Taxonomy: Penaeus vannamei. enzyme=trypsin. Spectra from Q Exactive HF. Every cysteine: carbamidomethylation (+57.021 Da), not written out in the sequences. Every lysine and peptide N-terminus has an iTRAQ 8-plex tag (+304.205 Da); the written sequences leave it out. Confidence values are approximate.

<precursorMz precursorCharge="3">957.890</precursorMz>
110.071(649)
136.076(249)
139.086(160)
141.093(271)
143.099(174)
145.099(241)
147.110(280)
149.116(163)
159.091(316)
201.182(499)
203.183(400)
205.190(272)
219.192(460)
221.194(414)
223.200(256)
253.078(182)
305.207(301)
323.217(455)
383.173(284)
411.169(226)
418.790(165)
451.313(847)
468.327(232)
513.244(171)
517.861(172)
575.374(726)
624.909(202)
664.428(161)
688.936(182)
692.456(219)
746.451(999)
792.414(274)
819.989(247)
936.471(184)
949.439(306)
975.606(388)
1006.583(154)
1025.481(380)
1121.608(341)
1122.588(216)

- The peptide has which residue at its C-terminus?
  Lysine, K.

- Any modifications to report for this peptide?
  No.

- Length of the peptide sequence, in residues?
  The peptide is 18 residues long.

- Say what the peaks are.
  y1 (451.313), y3 (664.428), y7 (1006.583), b2^2 (418.790), b3^2 (468.327), b4^2 (517.861), b5^2 (575.374), b6^2 (624.909), b7^2 (688.936), b8^2 (746.451), b9^2 (819.989)

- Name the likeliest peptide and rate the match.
  - KVVVDVQDFINGGEVNVK, 99%

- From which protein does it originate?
  SHSP domain-containing protein (C7M84_019848, A0A3R7NMZ6), residues 273 to 290.

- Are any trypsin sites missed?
  Yes, 1; the enzyme did not cut after K1.

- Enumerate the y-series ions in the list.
  y1, y3 and y7.

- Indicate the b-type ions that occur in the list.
  b2, b3, b4, b5, b6, b7, b8 and b9.